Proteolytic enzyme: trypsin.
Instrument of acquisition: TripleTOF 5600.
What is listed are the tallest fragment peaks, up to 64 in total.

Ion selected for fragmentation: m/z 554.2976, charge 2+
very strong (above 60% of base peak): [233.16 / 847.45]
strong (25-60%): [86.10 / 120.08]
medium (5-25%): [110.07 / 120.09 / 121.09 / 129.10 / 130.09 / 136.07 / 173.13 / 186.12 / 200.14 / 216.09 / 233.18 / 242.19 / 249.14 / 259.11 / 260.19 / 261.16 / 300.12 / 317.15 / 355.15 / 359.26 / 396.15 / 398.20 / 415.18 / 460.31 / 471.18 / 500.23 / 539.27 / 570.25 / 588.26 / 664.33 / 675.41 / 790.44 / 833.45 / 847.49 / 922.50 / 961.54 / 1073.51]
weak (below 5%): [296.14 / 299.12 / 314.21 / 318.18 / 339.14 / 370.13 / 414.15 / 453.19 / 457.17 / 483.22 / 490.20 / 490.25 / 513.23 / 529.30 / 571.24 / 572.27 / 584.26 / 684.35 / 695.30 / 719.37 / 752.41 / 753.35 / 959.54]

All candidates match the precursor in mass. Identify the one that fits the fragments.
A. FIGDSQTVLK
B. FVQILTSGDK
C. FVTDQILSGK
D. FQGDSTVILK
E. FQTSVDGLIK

Answer: A
Series b and y, matched ions: 8 for A, 0 for B, 0 for C, 1 for D and 1 for E.

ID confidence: secure
Fragment assignments: 260.19 y2 +LK, 359.26 y3 +V, 460.31 y4 +T, 675.41 y6 +SQ, 790.44 y7 +D, 847.45 y8 +G, 261.16 b2 +FI, 318.18 b3 +G, 130.09 y1-NH3, 233.16 a2, 86.10 immonium L/I, 120.08 immonium F, 121.09 immonium F isotope